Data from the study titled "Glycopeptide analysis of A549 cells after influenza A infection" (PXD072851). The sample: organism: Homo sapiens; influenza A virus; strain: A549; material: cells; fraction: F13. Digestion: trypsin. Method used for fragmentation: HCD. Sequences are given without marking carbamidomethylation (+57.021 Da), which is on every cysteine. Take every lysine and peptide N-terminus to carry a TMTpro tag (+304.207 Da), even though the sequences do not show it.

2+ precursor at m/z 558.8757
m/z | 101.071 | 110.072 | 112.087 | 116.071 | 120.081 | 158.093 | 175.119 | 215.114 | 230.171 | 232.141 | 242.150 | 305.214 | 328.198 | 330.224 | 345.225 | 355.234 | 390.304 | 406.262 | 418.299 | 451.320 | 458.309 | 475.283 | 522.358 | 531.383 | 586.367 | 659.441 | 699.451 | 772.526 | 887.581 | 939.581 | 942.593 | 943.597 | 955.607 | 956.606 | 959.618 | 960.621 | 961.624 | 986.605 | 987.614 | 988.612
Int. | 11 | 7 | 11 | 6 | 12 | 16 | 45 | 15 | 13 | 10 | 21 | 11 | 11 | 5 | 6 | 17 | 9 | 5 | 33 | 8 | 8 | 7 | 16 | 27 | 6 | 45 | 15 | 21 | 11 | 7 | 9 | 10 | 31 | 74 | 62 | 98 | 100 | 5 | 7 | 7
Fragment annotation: 175.119 [y1 +R] | 232.141 [y2 +G] | 345.225 [y3 +L] | 458.309 [y4 +L] | 586.367 [y5 +Q] | 699.451 [y6 +I] | 418.299 [b1 +L] | 531.383 [b2 +I] | 659.441 [b3 +Q] | 772.526 [b4 +L] | 158.093 [y1-NH3] | 215.114 [y2-NH3] | 328.198 [y3-NH3] | 390.304 [a1] | 355.234 [internal IQL] | 101.071 [imm. Q] | 112.087 [imm. R-NH3] | 305.214 [intact tag]
Best candidate: LIQLLGR (confidence 0.75); LLQLLGR (confidence 0.20)
Mass alone cannot separate the I and L versions.